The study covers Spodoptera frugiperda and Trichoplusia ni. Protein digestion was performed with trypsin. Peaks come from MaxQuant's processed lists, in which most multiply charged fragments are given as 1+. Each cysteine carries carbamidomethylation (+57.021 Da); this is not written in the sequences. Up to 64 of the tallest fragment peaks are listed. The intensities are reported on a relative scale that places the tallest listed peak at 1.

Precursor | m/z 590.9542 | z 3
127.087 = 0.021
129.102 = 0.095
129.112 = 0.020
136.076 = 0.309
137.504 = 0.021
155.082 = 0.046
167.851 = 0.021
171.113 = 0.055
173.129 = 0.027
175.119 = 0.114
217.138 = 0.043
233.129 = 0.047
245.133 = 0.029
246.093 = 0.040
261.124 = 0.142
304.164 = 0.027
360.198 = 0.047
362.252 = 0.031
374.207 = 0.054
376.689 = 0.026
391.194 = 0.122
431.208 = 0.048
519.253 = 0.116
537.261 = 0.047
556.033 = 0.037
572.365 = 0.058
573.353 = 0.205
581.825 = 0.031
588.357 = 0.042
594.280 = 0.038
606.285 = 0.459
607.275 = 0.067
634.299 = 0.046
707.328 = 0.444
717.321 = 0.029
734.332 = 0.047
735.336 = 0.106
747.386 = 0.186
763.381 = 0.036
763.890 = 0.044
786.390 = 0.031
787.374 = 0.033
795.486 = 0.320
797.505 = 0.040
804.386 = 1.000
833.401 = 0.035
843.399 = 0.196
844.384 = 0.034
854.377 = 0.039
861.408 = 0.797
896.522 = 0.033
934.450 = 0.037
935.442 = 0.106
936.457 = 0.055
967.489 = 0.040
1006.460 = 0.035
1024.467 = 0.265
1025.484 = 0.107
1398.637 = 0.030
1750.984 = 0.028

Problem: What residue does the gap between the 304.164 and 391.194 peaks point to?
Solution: That is a gap of 87.030, so it matches serine (S) (residue mass 87.032).

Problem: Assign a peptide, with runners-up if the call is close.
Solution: MNKPYIYGPTSQSER [high, 99%]

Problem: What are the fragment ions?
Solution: 127.087 -> internal GP-CO, 129.112 -> imm R, 136.076 -> imm Y, 155.082 -> internal GP, 175.119 -> y1, 233.129 -> internal PY-CO, 246.093 -> b2, 261.124 -> internal PY, 304.164 -> y2, 374.207 -> internal PYI, 391.194 -> y3, 431.208 -> y8^2, 519.253 -> y4, 606.285 -> y5, 634.299 -> b5, 707.328 -> y6, 747.386 -> b6, 763.381 -> y13^2, 804.386 -> y7, 843.399 -> y8-H2O, 844.384 -> y8-NH3, 861.408 -> y8, 1006.460 -> y9-H2O, 1024.467 -> y9

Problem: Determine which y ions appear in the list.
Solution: y1, y2, y3, y4, y5, y6, y7, y8, y9 and y13.